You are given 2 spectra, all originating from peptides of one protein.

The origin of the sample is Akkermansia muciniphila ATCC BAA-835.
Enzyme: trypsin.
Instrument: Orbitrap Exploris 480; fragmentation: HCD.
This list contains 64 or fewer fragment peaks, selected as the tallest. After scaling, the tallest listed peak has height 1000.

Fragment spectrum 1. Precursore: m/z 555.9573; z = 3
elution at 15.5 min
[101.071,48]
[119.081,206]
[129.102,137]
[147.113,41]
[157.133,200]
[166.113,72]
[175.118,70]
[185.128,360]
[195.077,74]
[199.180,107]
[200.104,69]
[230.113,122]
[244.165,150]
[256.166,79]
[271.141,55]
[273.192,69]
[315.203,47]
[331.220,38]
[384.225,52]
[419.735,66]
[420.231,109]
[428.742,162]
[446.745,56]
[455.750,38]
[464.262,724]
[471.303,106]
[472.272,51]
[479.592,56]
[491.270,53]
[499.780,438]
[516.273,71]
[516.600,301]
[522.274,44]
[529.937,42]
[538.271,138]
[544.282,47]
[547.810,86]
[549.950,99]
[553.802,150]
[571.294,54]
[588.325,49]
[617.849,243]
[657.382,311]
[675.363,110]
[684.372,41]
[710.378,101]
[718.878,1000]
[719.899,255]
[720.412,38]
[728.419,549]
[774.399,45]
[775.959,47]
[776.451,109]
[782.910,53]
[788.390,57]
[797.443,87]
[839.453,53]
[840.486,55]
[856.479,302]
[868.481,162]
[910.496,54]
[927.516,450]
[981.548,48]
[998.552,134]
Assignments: 175.118 [y1] | 331.220 [y2] | 166.113 [y2^2+] | 588.325 [y5] | 472.272 [y8^2+] | 553.802 [y9^2+] | 617.849 [y10^2+] | 675.363 [y11^2+] | 718.878 [y12^2+] | 479.592 [y12^3+] | 782.910 [y13^2+] | 522.274 [y13^3+] | 230.113 [b2] | 571.294 [y5-NH3] | 684.372 [y6-NH3] | 774.399 [y13-NH3^2+] | 549.950 [parent-H2O^3+] | 101.071 [Imm-Q]
Sequence: TQSDKYELIAGERR
P(correct): 99%
Also possible: nothing close
Probable second peptide in the scan: LAAQAWRAPK (2+, m/z 556.32): 147.113 [y1] | 185.128 [b2] | 244.165 [y2] | 256.166 [b3] | 315.203 [y3] | 384.225 [b4] | 471.303 [y4] | 657.382 [y5] | 728.419 [y6] | 797.443 [b7] | 856.479 [y7] | 868.481 [b8] | 927.516 [y8] | 998.552 [y9]

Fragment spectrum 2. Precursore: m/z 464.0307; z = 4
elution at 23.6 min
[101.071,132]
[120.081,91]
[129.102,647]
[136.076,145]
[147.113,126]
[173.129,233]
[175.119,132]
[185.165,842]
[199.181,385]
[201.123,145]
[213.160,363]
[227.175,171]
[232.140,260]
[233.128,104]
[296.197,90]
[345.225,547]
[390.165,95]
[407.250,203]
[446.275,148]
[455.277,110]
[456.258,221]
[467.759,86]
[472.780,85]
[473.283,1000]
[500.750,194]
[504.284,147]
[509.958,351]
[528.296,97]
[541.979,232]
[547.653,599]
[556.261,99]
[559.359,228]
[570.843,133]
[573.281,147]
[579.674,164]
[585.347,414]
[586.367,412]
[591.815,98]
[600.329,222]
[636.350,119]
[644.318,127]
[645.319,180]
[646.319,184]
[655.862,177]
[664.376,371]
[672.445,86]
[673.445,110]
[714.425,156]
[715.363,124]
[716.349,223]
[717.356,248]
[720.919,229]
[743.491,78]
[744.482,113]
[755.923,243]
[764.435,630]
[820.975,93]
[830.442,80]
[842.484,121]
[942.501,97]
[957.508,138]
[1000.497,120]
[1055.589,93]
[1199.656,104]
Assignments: 175.119 [y1] | 232.140 [y2] | 345.225 [y3] | 473.283 [y4] | 586.367 [y5] | 714.425 [y6] | 842.484 [y7] | 957.508 [y8] | 1199.656 [y10] | 600.329 [y10^2+] | 664.376 [y11^2+] | 720.919 [y12^2+] | 764.435 [y13^2+] | 509.958 [y13^3+] | 820.975 [y14^2+] | 547.653 [y14^3+] | 585.347 [y15^3+] | 213.160 [b2] | 456.258 [y4-NH3] | 591.815 [y10-NH3^2+] | 655.862 [y11-NH3^2+] | 755.923 [y13-NH3^2+] | 185.165 [a2] | 173.129 [LS-CO internal] | 199.181 [LL-CO internal] | 201.123 [LS internal] | 227.175 [LL internal] | 101.071 [Imm-Q]
Sequence: VLLSLKNKDQQIQLGR
P(correct): 99%
Also possible: nothing close
Probable second peptide in the scan: RAECLAAILNGKK (3+, m/z 462.94): 147.113 [y1] | 446.275 [y4] | 559.359 [y5] | 573.281 [b5] | 644.318 [b6] | 672.445 [y6]

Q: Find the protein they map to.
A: ParB-like partition protein (Amuc_0133, B2ULT3).

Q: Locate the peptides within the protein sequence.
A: TQSDKYELIAGERR (77-90), VLLSLKNKDQQIQLGR (191-206).

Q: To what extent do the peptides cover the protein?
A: A total of 30 of 294 residues (10%).